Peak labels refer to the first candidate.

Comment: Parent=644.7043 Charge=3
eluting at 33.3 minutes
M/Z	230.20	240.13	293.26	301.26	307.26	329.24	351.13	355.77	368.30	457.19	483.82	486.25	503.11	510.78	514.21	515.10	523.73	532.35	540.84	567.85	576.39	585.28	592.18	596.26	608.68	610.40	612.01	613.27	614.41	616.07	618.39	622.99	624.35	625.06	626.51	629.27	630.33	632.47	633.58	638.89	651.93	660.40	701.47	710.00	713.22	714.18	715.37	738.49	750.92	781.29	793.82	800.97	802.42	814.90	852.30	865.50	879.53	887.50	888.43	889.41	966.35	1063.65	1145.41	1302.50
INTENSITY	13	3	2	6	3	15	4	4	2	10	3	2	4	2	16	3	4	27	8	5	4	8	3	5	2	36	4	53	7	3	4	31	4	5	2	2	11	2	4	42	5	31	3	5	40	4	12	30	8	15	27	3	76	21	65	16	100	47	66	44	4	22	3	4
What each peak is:
a1	301.26
b1	329.24
b2	457.19
y4	503.11
b3	514.21
b3+i	515.10
b9^2	532.35
y9^2	540.84
y10^2	576.39
b4-NH3	596.26
b10^2	610.40
y11^2	612.01
b4	613.27
b4+i	614.41
y5	616.07
parent-H2O^3	638.89
y12^2	660.40
y13^2	710.00
y6	713.22
y6+i	714.18
b12^2	715.37
y14^2	738.49
b13^2	750.92
b6	781.29
y15-NH3^2 or y15-H2O^2	793.82
y15^2	802.42
b14^2	814.90
b7	852.30
b15^2	879.53
b9	1063.65
Putative peptide: [+229.1629]-VQGVPAAPNRPIAQER
How sure: 99%
Modified residues: a TMT 6/10/11-plex tag on the N-terminus
Elemental formula: C81[13C]4H143N26[15N]O24
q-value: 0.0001
Protein match: Kalirin (Kalrn, A2CG49)
Taxon: Mus musculus
Neutral mass: 1931.091 Da

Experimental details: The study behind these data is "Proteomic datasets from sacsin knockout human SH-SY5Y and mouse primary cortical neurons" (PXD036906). This one is from Mus musculus. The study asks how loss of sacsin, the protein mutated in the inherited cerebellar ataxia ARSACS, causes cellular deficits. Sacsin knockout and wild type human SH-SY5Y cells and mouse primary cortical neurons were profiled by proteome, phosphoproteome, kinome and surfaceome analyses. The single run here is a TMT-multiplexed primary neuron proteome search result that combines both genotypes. Lysates acetone precipitated, reduced, alkylated, trypsin digested, TMT labelled and mixed, high pH reversed-phase fractionated into 24 concatenated fractions; nanoLC C18 on Orbitrap Fusion Lumos in SPS-MS3 mode. Peptides were produced with trypsin as the protease. MS/MS fragmentation: CID. Fragments were measured at unit resolution, so match them within 0.5 m/z.